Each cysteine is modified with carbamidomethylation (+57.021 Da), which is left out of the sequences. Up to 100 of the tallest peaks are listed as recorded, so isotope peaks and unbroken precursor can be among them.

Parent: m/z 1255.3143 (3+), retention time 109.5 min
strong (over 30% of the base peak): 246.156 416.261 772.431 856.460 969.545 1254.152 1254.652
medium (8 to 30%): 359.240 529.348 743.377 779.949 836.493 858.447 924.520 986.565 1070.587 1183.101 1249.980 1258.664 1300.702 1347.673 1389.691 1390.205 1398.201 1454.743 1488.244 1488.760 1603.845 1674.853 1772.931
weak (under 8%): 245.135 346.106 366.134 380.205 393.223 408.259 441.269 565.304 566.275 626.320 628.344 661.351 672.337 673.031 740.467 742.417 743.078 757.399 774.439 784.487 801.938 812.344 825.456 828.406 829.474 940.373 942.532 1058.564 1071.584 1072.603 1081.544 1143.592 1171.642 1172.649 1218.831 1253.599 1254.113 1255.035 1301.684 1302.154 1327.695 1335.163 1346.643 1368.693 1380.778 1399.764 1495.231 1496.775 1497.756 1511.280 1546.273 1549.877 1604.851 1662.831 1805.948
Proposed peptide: AMLQDIAILTGAEYLAMDMSLLVENATIDQLGIAR
How sure: 0.99
Modified residues: none
Chemical formula: C164H275N41O53S3
Cleavages seen: 16 of 34
Observed mass: 3762.921 Da
Stretches of unproven order: A1-I6, G11-E13, Y14-L15, A16-L22, N25-A26, T27-I28, D29-Q30, A34-R35
Peak annotations:
- y2, 246.156
- y3, 359.240
- y4, 416.261
- y5, 529.348
- b6, 672.337
- b7, 743.377
- y7, 772.431
- b8, 856.460
- b9, 969.545
- y9, 986.565
- b10, 1070.587
- b10 M+1, 1071.584
- y11, 1171.642
- y11 M+1, 1172.649
- y12, 1300.702
- b13, 1327.695
- y25^2, 1347.673
- y26-NH3^2, 1389.691
- y26^2, 1398.201
- y13, 1399.764
- y27^2, 1454.743
- y28^2, 1511.280
- b15, 1603.845
- b15 M+1, 1604.851
- y33-NH3^2, 1772.931

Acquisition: The specimen is from Arabidopsis thaliana. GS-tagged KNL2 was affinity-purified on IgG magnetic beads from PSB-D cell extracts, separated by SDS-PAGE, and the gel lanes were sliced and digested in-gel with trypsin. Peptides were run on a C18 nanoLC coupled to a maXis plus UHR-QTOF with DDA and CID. Recorded for this sample: extract: IgG bead affinity purification, in-gel tryptic digest. Cleavage enzyme: trypsin. Tandem mass spectra were obtained on maXis.